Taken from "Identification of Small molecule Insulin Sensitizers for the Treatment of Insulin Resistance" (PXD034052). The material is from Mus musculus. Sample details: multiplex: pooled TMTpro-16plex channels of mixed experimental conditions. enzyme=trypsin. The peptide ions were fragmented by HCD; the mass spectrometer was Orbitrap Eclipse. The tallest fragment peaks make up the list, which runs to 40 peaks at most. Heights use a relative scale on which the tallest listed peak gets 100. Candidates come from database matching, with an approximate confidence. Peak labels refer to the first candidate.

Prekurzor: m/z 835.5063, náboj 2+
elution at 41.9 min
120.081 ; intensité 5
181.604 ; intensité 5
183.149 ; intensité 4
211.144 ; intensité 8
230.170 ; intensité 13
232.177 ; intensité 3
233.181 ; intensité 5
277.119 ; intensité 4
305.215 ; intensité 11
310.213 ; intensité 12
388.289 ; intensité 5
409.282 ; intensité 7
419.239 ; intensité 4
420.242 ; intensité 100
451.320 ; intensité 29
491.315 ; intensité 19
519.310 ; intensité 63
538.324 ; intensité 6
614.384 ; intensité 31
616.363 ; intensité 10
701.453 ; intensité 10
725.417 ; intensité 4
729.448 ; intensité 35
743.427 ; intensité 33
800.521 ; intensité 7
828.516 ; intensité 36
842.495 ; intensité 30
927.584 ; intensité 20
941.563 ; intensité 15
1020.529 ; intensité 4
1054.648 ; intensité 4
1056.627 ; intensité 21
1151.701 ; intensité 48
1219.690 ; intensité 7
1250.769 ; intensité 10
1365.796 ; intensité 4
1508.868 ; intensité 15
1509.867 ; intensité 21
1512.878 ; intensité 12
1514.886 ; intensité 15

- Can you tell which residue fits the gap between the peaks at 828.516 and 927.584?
  The difference is 99.068, which corresponds to valine (V), residue mass 99.068.

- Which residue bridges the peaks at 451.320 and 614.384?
  Spacing 163.064 -> tyrosine (Y), residue mass 163.063.

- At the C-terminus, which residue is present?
  The residue is lysine (K).

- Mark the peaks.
  451.320,y1
614.384,y2
743.427,y3
842.495,y4
941.563,y5
1054.648,y6
1151.701,y7
1250.769,y8
420.242,b1
519.310,b2
616.363,b3
729.448,b4
828.516,b5
927.584,b6
1056.627,b7
1219.690,b8
725.417,y3-H2O
491.315,a2
701.453,a4
800.521,a5
183.149,internal PL-CO
211.144,internal PL
310.213,internal VPL
409.282,internal VPLV
538.324,internal PLVVE
305.215,tag ion

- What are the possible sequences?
  [TMTpro]-DVPLVVEYK[TMTpro] (prob. 99%)

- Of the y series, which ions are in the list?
  y1, y2, y3, y4, y5, y6, y7 and y8.

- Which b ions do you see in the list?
  b1, b2, b3, b4, b5, b6, b7 and b8.